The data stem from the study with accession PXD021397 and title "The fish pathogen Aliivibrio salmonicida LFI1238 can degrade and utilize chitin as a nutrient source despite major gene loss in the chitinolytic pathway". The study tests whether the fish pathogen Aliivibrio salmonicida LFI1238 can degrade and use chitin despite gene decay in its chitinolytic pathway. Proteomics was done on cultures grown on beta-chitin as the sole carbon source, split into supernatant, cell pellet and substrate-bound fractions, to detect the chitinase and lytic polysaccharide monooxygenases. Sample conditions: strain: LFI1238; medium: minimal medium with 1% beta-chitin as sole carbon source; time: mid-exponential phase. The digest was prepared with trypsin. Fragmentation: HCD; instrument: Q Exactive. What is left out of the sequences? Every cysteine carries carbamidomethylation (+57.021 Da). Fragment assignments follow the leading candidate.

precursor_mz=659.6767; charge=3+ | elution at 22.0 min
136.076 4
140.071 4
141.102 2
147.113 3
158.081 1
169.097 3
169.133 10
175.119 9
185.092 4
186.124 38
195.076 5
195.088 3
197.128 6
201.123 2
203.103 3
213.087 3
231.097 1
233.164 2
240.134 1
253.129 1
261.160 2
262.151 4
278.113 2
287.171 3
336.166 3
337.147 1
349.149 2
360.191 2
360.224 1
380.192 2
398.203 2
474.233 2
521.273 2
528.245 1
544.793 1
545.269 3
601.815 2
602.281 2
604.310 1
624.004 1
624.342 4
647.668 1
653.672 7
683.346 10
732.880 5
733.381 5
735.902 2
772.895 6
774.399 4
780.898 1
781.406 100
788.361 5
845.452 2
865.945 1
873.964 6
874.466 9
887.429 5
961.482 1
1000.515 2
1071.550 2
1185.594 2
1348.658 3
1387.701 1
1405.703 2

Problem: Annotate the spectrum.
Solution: 781.406 is y12 2+, 186.124 is internal GK, 683.346 is y10 2+, 169.133 is internal PV-CO, 175.119 is y1, 874.466 is y14 2+ isotope, 653.672 is parent-H2O 3+, 873.964 is y14 2+, 197.128 is internal PV, 772.895 is y12-NH3 2+, 887.429 is y6-NH3, 733.381 is y11 2+ isotope, 788.361 is y5-NH3, 732.880 is y11 2+, 136.076 is Imm-Y, 203.103 is a2, 287.171 is internal TGK, 545.269 is internal PVYNA, 213.087 is b2-H2O, 1348.658 is y10-NH3, 601.815 is y9 2+, 1000.515 is y7-NH3, 398.203 is b4-H2O, 278.113 is internal YN, 474.233 is internal PVYN, 360.191 is internal PVY, 845.452 is y13 2+, 349.149 is internal YNA, 1185.594 is y9-NH3, 1071.550 is y8-NH3, 602.281 is y4-NH3, 231.097 is b2, 544.793 is y8 2+

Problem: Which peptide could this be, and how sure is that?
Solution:
* ETGKPVYNAIVWQCRR (very strong)

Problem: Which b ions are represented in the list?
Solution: b2.

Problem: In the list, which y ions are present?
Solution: y1, y8, y9, y10, y11, y12, y13 and y14.